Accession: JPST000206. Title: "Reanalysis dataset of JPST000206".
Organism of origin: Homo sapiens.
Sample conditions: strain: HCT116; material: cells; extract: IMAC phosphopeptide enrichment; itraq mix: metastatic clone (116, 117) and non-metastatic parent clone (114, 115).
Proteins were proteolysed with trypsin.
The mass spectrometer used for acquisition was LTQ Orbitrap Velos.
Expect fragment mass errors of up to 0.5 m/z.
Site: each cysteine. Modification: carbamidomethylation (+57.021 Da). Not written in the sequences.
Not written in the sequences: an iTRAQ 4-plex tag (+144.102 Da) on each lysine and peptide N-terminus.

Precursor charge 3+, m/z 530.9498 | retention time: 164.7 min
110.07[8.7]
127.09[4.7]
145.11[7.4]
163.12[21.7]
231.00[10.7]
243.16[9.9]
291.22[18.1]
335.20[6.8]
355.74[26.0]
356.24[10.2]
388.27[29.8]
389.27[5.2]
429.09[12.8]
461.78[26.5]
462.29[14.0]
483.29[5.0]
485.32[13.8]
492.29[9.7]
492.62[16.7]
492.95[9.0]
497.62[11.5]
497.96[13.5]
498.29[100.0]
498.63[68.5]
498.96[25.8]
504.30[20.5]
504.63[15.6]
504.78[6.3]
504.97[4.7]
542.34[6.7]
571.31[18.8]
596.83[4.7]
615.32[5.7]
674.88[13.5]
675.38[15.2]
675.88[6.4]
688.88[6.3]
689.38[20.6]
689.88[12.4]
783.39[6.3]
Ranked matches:
1) WGPGPGGAGGAPRPGR | moderate
Observed mass: 1589.828 Da
Matched peaks:
243.16 y4^2 or b3^2
355.74 y7^2
388.27 b2
389.27 b2+i
485.32 y4 or b3
542.34 b4